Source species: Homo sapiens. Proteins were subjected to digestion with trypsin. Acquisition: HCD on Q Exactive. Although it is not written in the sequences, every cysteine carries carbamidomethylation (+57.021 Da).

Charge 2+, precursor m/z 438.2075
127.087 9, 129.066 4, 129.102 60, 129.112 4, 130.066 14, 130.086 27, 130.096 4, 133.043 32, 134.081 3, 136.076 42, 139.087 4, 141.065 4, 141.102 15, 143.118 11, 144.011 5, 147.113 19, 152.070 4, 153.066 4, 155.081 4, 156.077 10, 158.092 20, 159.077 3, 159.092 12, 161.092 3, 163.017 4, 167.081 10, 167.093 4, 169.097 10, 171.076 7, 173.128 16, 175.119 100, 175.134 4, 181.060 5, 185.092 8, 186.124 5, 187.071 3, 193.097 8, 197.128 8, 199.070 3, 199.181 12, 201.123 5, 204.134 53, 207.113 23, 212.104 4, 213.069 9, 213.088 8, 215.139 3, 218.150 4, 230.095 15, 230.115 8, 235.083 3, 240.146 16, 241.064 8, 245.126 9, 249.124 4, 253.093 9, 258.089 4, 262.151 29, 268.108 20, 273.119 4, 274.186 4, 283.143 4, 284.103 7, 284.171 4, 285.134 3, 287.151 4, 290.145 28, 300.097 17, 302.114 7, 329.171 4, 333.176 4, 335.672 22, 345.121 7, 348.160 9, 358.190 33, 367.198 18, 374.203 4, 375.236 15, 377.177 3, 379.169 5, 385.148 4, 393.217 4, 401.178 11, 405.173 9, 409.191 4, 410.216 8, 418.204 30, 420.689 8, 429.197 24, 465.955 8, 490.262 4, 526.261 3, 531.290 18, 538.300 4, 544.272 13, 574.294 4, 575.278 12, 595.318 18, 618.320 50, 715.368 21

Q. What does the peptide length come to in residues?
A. Number of residues: 7.

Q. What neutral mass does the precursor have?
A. The expression (m/z − 1.00728) × 2 evaluates to 874.400 Da.

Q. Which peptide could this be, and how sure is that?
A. CPSIQDR
Chance of being right: 0.99

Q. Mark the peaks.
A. imm. R (129.112); a1 (133.043); y1-NH3 (158.092); y1 (175.119); a2 (230.095); b2 (258.089); y2-NH3 (273.119); y2 (290.145); b3 (345.121); y6^2 (358.190); y3-NH3 (401.178); y3 (418.204); p-H2O^2 (429.197); y4 (531.290); y5 (618.320); y6 (715.368)

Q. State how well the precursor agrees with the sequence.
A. We calculate m/z 438.2056, so the error is +4.3 ppm.

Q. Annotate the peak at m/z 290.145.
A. The identity of the m/z 290.145 peak is y2: the last 2 residues (DR), charge 1+.

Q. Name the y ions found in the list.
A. y1, y2, y3, y4, y5 and y6.

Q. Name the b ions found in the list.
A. b2 and b3.